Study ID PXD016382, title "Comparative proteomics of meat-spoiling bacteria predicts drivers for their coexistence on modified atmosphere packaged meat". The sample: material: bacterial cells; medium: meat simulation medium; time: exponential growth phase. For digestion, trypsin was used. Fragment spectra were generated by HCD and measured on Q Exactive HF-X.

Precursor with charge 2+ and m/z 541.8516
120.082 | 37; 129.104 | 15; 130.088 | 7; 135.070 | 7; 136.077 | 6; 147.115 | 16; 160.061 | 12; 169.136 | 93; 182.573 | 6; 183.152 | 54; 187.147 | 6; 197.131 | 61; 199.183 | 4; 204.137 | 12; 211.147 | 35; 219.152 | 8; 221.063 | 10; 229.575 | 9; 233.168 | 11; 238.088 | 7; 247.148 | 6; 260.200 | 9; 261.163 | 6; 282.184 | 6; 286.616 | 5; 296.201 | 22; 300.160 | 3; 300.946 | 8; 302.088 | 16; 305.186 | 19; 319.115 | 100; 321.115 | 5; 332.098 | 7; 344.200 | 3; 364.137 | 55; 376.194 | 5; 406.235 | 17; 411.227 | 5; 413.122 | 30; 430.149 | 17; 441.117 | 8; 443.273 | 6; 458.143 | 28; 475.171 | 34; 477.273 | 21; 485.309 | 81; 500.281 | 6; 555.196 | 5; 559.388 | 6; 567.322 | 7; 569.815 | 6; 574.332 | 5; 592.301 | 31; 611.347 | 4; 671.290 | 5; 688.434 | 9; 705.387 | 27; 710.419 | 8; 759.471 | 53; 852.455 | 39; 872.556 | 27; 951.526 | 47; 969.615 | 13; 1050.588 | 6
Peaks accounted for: 147.115 (y1 +K) | 260.200 (y2 +I) | 559.388 (y5 +SLV) | 688.434 (y6 +E) | 759.471 (y7 +A) | 872.556 (y8 +I) | 969.615 (y9 +P) | 485.309 (y9^2) | 211.147 (b2 +IP) | 611.347 (b6) | 129.104 (y1-18) | 130.088 (y1-17) | 183.152 (a2) | 282.184 (internal-PIA) | 411.227 (internal-PIAE)
Putative IDs:
1. IPIAESLVIK (secure)
Elemental formula: C51H91N11O14; Calculated monoisotopic mass: 1081.6747 Da; Mass error: +12.9 ppm; Measured neutral mass: 1081.689 Da; Stretches of unproven order: L7-V8